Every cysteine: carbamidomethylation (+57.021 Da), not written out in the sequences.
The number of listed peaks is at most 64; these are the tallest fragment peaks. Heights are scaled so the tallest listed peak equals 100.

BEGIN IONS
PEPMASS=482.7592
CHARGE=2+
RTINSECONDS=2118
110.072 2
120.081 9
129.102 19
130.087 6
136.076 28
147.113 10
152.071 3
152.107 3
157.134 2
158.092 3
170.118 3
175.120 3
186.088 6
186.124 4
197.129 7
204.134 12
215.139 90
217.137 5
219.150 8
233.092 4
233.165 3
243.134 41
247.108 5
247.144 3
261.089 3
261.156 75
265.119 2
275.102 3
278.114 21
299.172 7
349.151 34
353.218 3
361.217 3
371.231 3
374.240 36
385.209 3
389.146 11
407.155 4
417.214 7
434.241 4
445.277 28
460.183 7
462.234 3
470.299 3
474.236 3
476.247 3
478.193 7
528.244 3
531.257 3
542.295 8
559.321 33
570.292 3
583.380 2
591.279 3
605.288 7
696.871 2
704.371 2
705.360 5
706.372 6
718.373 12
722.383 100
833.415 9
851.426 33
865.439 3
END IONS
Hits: {"LEYNAIGGK": "99%"}
Mods: none
Calculated monoisotopic mass: 963.5025 Da
Explained intensity: 82%
Bonds covered: 8 of 8
Taxon: Homo sapiens
Residues the ladder does not order: none
Explained peaks:
  722.383 y7
  215.139 a2
  261.156 y3
  243.134 b2
  374.240 y4
  349.151 int(YNA)
  559.321 y6
  851.426 y8
  136.076 Imm-Y
  445.277 y5
  278.114 int(YN)
  129.102 y1-H2O
  204.134 y2
  389.146 int(EYN-H2O)
  147.113 y1
  833.415 y8-H2O
  542.295 y6-NH3
  478.193 int(EYNA)
  417.214 y8-H2O++
  299.172 int(NAI)
  186.088 int(NA)
  130.087 y1-NH3
  705.360 y7-NH3
  407.155 int(EYN)
  186.124 y2-H2O
  158.092 int(NA-CO)
  591.279 b5
  462.234 int(YNAI)

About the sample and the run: Taxonomy: Homo sapiens. The fragments were produced by HCD.